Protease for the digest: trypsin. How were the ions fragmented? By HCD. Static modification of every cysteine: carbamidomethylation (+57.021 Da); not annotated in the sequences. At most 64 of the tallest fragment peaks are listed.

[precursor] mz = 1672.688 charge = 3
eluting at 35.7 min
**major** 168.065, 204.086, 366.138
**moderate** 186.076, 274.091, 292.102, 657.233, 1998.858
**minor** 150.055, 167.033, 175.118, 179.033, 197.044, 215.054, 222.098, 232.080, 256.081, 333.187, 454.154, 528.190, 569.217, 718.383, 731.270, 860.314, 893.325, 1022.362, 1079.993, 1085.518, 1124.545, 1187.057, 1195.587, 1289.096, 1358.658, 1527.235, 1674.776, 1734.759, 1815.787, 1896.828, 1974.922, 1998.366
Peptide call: ITPNNNGTYACFVSNLATGR with an N-glycan of about 2846 Da, composition not settled (prob. 0.90)
Fragment ions: {"y1": 175.118, "y3": 333.187, "y7": 718.383, "y10": 1124.545, "y11": 1195.587, "y12": 1358.658, "ox HexNAc-2H2O": 168.065, "ox HexNAc-H2O": 186.076, "ox HexNAc": 204.086, "ox NeuAc-H2O": 274.091, "ox NeuAc": 292.102, "ox HexHexNAc": 366.138, "ox Hex2HexNAc": 528.190, "ox HexHexNAcNeuAc": 657.233, "Y0++": 1085.518, "Y1++": 1187.057}